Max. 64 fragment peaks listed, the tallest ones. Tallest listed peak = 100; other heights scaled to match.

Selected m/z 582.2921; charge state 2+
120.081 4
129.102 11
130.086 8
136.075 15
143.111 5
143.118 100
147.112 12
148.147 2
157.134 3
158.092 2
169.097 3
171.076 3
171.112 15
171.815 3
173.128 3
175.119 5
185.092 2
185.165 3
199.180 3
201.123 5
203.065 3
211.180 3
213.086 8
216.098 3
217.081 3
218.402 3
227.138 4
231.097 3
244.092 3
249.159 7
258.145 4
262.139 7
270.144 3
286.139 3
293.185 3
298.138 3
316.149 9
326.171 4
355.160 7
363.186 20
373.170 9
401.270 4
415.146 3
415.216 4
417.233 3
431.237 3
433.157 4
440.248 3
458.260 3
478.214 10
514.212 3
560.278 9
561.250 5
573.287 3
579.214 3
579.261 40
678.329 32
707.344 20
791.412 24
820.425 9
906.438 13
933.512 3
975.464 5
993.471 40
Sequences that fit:
1. GLSDLVTDTDK 0.99
Formula: C48H82N12O21
Intensity explained: 71%
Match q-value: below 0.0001
Measured neutral mass: 1162.570 Da
Order taken from the database: G1-L2
What each peak is:
y1 147.11
y2 262.14
y3 363.19
y4 478.21
y5 579.26
y6 678.33
y7 791.41
y8 906.44
y9 993.47
b2 171.11
b3 258.15
b4 373.17
y1-H2O 129.10
y1-NH3 130.09
y5-H2O 561.25
y9-H2O 975.46
b4-H2O 355.16
a2 143.12
precursor-H2O²⁺ 573.29
internal-LS-CO 173.13
internal-LS 201.12
internal-SD 203.07
internal-TD 217.08
internal-LSD-H2O 298.14
internal-LSD 316.15
internal-SDLV 415.22
internal-TDTD 433.16

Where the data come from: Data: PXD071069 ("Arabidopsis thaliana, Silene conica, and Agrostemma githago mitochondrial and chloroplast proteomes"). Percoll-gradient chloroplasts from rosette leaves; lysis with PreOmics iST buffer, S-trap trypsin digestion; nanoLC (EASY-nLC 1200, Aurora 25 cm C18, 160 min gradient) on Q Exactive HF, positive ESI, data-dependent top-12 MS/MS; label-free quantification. Sample details: organism: Arabidopsis thaliana; strain: Col-0; material: purified chloroplasts from rosette leaves; time: about 9 weeks after sowing; medium: potting mix, short day (10 h light); extract: PreOmics iST lysis, S-trap tryptic digest. Enzymatic digestion was performed using trypsin. MS2 spectra: HCD, acquired on Q Exactive HF.